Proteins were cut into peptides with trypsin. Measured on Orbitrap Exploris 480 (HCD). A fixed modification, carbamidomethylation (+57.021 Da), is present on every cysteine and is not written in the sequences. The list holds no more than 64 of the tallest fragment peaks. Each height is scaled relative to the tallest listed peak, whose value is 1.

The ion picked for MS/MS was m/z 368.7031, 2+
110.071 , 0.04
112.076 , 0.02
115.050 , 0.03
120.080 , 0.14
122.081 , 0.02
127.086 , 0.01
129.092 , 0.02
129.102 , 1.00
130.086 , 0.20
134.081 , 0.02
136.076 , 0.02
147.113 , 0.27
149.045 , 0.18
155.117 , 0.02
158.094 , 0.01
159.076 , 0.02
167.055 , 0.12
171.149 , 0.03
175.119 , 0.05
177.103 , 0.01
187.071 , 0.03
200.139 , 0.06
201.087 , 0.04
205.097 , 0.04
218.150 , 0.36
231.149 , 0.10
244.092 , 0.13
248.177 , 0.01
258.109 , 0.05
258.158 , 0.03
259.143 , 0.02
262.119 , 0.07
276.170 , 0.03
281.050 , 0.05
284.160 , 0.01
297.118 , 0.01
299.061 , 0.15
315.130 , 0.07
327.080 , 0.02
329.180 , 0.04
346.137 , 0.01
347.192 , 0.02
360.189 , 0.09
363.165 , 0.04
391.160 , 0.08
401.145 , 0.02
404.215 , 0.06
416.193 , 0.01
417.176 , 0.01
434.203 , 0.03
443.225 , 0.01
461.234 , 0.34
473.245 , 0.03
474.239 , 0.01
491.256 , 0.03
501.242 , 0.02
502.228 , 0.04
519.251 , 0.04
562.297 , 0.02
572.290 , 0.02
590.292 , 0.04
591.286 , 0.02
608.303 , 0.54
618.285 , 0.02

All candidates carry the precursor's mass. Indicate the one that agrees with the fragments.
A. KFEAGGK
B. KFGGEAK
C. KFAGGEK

Result: B, KFGGEAK.

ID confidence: secure
Peak assignments: {"129.102": "y1-18", "608.303": "y6", "218.150": "y2", "461.234": "y5", "147.113": "y1", "130.086": "y1-17", "120.080": "imm F", "244.092": "GGE internal", "360.189": "p-17(2+)", "391.160": "FGGE internal", "315.130": "GGEA internal", "262.119": "FGG internal", "200.139": "y2-18", "404.215": "y4", "258.109": "GEA internal", "519.251": "b5", "201.087": "EA internal", "329.180": "y3-18", "205.097": "FG internal", "502.228": "b5-17", "590.292": "b6", "187.071": "GE internal", "115.050": "GG internal", "258.158": "b2-18", "276.170": "b2", "562.297": "a6", "259.143": "b2-17", "347.192": "y3", "501.242": "b5-18", "159.076": "GE-28 internal", "248.177": "a2", "443.225": "y5-18", "177.103": "FG-28 internal"}